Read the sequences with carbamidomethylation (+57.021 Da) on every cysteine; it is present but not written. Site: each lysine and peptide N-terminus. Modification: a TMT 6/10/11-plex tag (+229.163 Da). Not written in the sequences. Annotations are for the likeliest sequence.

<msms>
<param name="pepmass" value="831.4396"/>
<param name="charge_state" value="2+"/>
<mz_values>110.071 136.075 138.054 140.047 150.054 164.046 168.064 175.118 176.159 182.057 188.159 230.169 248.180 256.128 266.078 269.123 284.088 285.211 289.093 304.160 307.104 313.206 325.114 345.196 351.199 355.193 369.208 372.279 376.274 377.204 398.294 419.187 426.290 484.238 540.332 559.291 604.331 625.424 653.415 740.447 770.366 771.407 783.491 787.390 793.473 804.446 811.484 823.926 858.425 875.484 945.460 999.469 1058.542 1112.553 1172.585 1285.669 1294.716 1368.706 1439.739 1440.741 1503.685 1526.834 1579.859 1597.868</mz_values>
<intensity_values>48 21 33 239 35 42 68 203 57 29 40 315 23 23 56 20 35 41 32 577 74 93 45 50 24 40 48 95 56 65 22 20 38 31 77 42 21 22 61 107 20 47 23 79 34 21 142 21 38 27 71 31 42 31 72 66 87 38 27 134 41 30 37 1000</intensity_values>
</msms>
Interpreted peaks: 175.118 y1+; 304.160 y2+; 419.187 y3+; 787.390 y7+; 858.425 y8+; 945.460 y9+; 1058.542 y10+; 1172.585 y11+; 1285.669 y12+; 377.204 b1+; 604.331 b3+; 804.446 b5+; 875.484 b6+; 770.366 y7-NH3+; 426.290 b2-CH4SO+; 540.332 b3-CH4SO+; 653.415 b4-CH4SO+; 740.447 b5-CH4SO+; 811.484 b6-CH4SO+; 1294.716 b11-CH4SO+; 256.128 internal SAP; 369.208 internal LSAP; 484.238 internal PGTID; 230.169 tag ion
Call: M[Oxidation]INLSAPGTIDER
Probability correct: 99%
Modified residues: oxidation on M1
Calculated mass: 1660.8657 Da
Cleavages seen: 9 of 12
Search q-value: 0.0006
From protein: Uncharacterized protein (NEMVEDRAFT_v1g167354, A7S7E1)
Residues: 169-181
Neutral mass: 1660.865 Da

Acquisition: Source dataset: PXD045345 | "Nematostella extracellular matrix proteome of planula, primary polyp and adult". Sample: Nematostella vectensis. Experimental condition: material: decellularized mesoglea (extracellular matrix). enzyme=trypsin. Instrument used: Q Exactive.